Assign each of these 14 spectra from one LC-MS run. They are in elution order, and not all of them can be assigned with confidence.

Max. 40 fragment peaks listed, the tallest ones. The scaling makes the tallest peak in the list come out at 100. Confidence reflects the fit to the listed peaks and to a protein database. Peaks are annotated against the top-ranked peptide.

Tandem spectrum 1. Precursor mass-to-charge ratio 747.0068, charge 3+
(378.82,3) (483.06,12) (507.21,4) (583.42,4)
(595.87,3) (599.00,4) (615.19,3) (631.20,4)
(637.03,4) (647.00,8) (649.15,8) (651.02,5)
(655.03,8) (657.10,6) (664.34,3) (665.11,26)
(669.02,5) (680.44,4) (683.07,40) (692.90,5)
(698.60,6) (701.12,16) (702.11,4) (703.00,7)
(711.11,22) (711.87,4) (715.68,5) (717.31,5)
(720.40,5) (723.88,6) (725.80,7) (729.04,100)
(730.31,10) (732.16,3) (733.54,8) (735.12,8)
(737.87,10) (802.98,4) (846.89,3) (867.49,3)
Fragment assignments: none
Putative peptide: none found

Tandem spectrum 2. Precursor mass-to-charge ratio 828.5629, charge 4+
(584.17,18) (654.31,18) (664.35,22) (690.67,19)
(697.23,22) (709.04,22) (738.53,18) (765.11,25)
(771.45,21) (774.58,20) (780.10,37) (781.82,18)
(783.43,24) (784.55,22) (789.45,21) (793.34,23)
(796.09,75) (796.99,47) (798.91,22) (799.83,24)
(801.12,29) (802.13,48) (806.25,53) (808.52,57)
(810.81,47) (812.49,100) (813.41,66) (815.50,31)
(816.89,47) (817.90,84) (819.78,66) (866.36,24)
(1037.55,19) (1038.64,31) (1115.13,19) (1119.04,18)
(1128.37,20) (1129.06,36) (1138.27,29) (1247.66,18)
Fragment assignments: none
Putative peptide: no confident match

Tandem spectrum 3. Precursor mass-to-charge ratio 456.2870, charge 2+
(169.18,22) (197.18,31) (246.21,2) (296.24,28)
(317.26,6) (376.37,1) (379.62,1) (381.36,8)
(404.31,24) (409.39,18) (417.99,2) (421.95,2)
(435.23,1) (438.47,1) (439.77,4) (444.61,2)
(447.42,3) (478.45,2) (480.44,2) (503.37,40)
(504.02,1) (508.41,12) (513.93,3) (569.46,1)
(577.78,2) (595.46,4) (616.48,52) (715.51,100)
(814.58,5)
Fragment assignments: none
Putative peptide: unassigned

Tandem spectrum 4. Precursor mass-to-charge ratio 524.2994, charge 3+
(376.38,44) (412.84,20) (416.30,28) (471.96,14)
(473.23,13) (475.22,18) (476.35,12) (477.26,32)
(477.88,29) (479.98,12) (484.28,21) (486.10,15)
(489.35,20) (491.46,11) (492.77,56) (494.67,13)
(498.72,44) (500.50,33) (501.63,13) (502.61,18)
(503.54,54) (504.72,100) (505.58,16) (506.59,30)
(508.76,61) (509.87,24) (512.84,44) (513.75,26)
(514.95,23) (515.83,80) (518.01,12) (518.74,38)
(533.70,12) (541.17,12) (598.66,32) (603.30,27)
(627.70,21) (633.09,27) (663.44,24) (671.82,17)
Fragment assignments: [(376.38, "y1"), (412.84, "b6 2+"), (477.26, "b7 2+"), (533.70, "b8 2+"), (598.66, "b9 2+")]
Putative peptide: [TMT6plex]-HAGTEVELEK[TMT6plex], speculative, 30% or [TMT6plex]-YTEREVSTK[TMT6plex], speculative, 5%
Another sequence also explains some of the peaks.

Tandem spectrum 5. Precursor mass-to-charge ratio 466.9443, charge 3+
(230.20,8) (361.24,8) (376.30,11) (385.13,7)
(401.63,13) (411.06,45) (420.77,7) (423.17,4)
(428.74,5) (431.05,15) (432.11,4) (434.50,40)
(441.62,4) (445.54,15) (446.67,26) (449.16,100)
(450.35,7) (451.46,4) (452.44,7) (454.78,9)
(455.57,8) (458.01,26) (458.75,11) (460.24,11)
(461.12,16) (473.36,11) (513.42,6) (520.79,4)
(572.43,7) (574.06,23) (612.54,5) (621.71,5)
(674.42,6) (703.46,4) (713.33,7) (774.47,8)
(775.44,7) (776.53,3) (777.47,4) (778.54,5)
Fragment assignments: none
Putative peptide: no peptide assigned

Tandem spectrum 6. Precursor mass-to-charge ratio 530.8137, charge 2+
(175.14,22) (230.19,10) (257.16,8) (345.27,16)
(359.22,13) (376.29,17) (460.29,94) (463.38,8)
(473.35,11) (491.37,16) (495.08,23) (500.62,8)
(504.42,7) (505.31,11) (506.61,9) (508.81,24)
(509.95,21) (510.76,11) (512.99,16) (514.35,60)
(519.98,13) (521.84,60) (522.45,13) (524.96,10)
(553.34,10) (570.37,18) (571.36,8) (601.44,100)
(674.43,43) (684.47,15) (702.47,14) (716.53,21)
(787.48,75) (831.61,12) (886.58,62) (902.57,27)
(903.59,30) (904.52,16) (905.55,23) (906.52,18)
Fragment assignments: [(175.14, "y1"), (257.16, "y2-NH3"), (345.27, "b1"), (460.29, "b2"), (521.84, "precursor-H2O 2+"), (601.44, "y5"), (674.43, "b4"), (716.53, "y6"), (787.48, "b5"), (886.58, "b6")]
Putative peptide: [TMT6plex]-DDTLLVR, good, 90%
Modifications: a TMT 6/10/11-plex tag on the N-terminus; Explained intensity: 51%; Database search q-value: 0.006; Source protein: TNF receptor-associated factor 6 (TRAF6, Q9Y4K3); Organism: Homo sapiens; Residues the ladder does not order: T3-L4

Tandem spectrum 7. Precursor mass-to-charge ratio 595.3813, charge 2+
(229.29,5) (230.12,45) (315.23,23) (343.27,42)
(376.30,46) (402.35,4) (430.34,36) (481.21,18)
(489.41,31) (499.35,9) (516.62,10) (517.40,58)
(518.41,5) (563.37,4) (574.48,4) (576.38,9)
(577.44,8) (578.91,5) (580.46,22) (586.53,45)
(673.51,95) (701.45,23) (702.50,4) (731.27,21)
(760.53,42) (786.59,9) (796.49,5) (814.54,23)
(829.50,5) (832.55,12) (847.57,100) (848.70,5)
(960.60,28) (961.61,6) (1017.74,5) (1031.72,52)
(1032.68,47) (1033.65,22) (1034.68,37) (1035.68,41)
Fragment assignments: [(315.23, "a1"), (343.27, "b1"), (376.30, "y1"), (402.35, "a2"), (430.34, "b2"), (489.41, "y2 or a3"), (499.35, "b3-H2O"), (517.40, "b3"), (518.41, "b3 13C"), (576.38, "y3"), (586.53, "precursor-H2O 2+"), (673.51, "y4"), (701.45, "b5"), (702.50, "b5 13C"), (760.53, "y5"), (786.59, "a6"), (796.49, "b6-H2O"), (814.54, "b6"), (829.50, "y6-H2O"), (847.57, "y6"), (848.70, "y6 13C")]
Putative peptide: [TMT6plex]-LSSPSIK[TMT6plex], firm, 98%
Modifications: a TMT 6/10/11-plex tag on the N-terminus and a TMT 6/10/11-plex tag on K7; Explained intensity: 61%; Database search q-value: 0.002; Source protein: Host cell factor 1 (HCFC1, P51610); Organism: Homo sapiens; Residues the ladder does not order: none

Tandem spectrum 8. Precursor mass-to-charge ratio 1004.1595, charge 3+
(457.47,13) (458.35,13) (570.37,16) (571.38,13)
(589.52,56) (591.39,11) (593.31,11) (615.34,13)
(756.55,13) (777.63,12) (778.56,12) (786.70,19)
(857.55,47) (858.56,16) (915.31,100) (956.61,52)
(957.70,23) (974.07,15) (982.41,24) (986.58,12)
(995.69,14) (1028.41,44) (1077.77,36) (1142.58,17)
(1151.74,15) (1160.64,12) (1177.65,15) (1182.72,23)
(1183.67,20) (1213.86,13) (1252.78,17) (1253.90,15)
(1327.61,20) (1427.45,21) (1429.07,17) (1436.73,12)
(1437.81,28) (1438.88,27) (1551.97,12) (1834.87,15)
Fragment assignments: [(589.52, "y9 2+"), (615.34, "b3"), (777.63, "y13-H2O 2+"), (786.70, "y13 2+"), (857.55, "b5"), (858.56, "b5 13C"), (915.31, "y15 2+"), (956.61, "b6"), (957.70, "b6 13C"), (1028.41, "y17 2+"), (1077.77, "y18 2+"), (1160.64, "y9-NH3"), (1177.65, "y9"), (1182.72, "b8"), (1183.67, "b8 13C"), (1213.86, "b19 2+"), (1327.61, "y22 2+")]
Putative peptide: [TMT6plex]-QEQLEVPEPC[Carbamidomethyl]PPAEPRPLESYC[Carbamidomethyl]R, good, 90%
Modifications: a TMT 6/10/11-plex tag on the N-terminus, carbamidomethylation on C10 and carbamidomethylation on C22; Explained intensity: 59%; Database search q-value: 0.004; Source protein: Tastin (TROAP, Q12815); Organism: Homo sapiens; Residues the ladder does not order: E2-Q3, L4-E5, P7-E8, P9-C10, P11-E14, P15-E19, S20-R23

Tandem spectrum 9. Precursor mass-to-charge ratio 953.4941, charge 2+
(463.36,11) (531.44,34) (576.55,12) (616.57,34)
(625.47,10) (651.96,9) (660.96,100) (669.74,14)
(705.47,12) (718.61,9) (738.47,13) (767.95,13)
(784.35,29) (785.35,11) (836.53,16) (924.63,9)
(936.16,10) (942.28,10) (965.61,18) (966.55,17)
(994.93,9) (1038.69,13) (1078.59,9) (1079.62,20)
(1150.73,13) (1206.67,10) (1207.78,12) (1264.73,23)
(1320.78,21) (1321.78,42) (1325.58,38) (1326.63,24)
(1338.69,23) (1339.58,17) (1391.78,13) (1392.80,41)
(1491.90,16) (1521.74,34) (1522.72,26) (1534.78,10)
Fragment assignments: none
Putative peptide: unidentified

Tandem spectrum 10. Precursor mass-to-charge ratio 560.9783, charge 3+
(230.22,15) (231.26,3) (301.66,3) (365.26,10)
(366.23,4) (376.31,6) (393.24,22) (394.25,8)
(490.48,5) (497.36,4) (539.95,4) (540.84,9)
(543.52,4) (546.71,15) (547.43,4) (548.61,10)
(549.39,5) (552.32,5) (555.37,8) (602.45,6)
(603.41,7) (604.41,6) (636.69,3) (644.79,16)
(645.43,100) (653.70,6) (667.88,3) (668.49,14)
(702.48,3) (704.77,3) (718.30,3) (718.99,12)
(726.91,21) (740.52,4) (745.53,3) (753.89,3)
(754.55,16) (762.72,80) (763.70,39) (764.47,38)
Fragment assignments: none
Putative peptide: not identified

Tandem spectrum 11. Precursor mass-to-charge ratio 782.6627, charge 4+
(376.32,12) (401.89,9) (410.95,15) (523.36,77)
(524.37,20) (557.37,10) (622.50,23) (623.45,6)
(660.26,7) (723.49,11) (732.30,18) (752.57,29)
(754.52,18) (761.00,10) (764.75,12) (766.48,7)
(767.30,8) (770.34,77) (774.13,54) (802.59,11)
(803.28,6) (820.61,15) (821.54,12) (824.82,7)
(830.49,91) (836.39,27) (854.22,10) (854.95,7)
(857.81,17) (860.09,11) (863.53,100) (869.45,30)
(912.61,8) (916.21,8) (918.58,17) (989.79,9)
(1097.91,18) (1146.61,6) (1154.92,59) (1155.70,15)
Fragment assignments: [(376.32, "y1"), (410.95, "y5 2+"), (523.36, "y2"), (524.37, "y2 13C"), (557.37, "y12 3+"), (622.50, "y3"), (623.45, "y3 13C"), (660.26, "b15 3+"), (723.49, "y4"), (732.30, "b17 3+"), (766.48, "y11 2+"), (770.34, "b18 3+"), (802.59, "y5-H2O or b19 3+"), (820.61, "y5"), (836.39, "b20 3+"), (860.09, "y20 3+"), (869.45, "b21 3+"), (916.21, "b14 2+"), (989.79, "b15 2+"), (1097.91, "b17 2+"), (1154.92, "b18 2+")]
Putative peptide: [TMT6plex]-ALHDEEATIIHHYAFSENPTVFK[TMT6plex], good, 95%
Modifications: a TMT 6/10/11-plex tag on the N-terminus and a TMT 6/10/11-plex tag on K23; Explained intensity: 52%; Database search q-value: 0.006; Source protein: Beta-1,3-glucosyltransferase (B3GLCT, Q6Y288); Organism: Homo sapiens; Residues the ladder does not order: A1-H3, D4-H11, Y13-A14, S16-E17

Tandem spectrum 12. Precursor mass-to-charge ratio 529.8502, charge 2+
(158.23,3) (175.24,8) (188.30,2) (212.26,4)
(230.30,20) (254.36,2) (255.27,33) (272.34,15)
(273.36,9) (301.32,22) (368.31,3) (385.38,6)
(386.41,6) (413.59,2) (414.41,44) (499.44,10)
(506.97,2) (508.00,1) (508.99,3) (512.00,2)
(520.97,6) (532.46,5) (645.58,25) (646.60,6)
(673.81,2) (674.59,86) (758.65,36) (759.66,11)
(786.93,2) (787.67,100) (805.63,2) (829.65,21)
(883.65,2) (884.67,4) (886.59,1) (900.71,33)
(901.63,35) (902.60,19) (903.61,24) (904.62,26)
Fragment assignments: [(158.23, "y1-NH3"), (175.24, "y1"), (254.36, "y2-H2O"), (255.27, "y2-NH3"), (272.34, "y2"), (301.32, "b1"), (368.31, "y3-NH3"), (385.38, "y3"), (386.41, "a2"), (414.41, "b2"), (499.44, "a3"), (520.97, "precursor-H2O 2+"), (532.46, "y4"), (645.58, "y5"), (674.59, "b4"), (758.65, "y6"), (759.66, "y6 13C"), (787.67, "b5"), (884.67, "b6")]
Putative peptide: [TMT6plex]-ALLFIPR, good, 85%
Modifications: a TMT 6/10/11-plex tag on the N-terminus; Explained intensity: 66%; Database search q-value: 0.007; Residues the ladder does not order: none

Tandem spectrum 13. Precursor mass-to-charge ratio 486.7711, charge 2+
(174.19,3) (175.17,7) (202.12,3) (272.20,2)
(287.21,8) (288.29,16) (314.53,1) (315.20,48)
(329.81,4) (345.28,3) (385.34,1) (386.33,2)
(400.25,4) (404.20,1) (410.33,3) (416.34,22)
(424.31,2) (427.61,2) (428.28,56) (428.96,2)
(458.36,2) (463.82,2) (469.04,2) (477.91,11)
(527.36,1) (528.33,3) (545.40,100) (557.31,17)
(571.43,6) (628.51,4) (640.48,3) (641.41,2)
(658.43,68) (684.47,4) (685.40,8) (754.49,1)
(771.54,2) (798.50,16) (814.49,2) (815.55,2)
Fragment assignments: none
Putative peptide: no reliable match

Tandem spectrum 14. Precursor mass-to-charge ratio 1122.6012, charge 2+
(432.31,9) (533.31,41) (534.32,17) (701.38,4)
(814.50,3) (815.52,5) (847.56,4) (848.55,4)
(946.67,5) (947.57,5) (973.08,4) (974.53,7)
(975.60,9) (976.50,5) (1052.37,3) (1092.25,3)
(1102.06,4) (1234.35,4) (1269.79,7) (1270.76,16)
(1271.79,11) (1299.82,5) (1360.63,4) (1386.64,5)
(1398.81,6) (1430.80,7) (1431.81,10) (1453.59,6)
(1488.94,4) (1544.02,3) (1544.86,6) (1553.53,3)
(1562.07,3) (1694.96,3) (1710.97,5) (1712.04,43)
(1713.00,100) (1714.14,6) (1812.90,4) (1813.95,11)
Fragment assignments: none
Putative peptide: no confident match

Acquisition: The sample was prepared from Homo sapiens. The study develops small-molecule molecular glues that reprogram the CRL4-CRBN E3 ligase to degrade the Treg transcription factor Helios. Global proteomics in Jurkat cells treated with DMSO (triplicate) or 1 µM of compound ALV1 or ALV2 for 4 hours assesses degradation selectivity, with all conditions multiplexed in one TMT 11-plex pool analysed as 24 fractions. Sample conditions: run type: fraction series; strain: Jurkat; material: cells; health: T-cell acute lymphoblastic leukemia cell line; time: 4 hours; tmt channels: vehicle (DMSO) x3, ALV1 1 µM, ALV2 1 µM; fraction: 22. Proteolysis was carried out with trypsin. Tandem mass spectra were obtained on Orbitrap Fusion Lumos by means of CID fragmentation. MS2 resolution: low (0.5 m/z tolerance).